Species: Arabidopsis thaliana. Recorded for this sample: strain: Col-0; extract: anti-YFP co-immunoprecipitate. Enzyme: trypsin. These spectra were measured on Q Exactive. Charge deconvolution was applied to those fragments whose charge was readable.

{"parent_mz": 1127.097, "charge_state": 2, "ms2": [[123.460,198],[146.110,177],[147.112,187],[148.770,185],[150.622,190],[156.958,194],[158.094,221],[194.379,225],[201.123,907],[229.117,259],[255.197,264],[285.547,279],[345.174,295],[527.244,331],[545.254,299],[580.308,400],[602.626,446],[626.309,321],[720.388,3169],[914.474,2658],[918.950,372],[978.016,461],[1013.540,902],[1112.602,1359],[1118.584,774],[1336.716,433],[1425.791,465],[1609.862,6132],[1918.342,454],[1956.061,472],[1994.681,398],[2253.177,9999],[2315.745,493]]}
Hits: {"DLASGTVGGAAQLVVGHPFDTIK": "90%"}
Calculated monoisotopic mass: 2252.1801 Da
Cleavages seen: 8 of 22
Neutral mass: 2252.179 Da
Residues the ladder does not order: D1-L2, A3-T6, G8-L13, G16-H17, P18-I22
Peak annotations: 147.11 y1; 720.39 y6; 914.47 y8; 1013.54 y9; 1112.60 y10; 1609.86 y16; 229.12 b2; 545.25 b6; 1336.72 y12-NH3; 527.24 b6-H2O; 626.31 b7-H2O; 201.12 a2; 1118.58 prec-NH3(2+); 2253.18 prec; 345.17 int(SGTV)